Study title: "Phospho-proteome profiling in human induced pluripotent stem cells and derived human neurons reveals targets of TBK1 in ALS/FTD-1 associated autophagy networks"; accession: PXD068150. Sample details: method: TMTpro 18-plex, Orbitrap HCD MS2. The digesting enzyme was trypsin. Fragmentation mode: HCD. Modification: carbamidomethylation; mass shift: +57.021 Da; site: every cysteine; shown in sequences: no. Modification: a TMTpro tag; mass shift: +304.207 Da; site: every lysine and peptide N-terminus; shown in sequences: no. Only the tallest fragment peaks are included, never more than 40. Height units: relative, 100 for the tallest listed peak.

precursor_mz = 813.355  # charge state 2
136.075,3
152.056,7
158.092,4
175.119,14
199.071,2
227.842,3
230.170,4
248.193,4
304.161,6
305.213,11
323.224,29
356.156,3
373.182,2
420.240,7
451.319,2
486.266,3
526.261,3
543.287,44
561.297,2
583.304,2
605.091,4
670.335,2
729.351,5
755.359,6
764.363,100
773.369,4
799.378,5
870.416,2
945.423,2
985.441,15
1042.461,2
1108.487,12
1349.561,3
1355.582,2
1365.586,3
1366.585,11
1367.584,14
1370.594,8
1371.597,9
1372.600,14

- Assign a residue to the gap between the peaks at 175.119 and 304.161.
  The match is glutamate (E): gap 129.042, residue mass 129.043.

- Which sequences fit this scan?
  DYSEADGLS[+79.9663]ER (prob. 99%)

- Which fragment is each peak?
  {"imm Y": 136.075, "y1-NH3": 158.092, "y1": 175.119, "y2": 304.161, "whole tag": 305.213, "y3-H3PO4": 373.182, "b1": 420.240, "y4-H3PO4": 486.266, "y5-H3PO4": 543.287, "b2": 583.304, "b3": 670.335, "y7-H3PO4": 729.351, "precursor-H3PO4++": 764.363, "b4": 799.378, "b5": 870.416, "y9-H3PO4": 945.423, "b6": 985.441, "b7": 1042.461, "y10-H3PO4": 1108.487}

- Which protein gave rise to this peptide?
  Band 4.1-like protein 1 (EPB41L1, Q9H4G0), residues 67 to 77.

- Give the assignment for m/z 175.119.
  It is y1 at m/z 175.119: the last residue (R), charge 1+.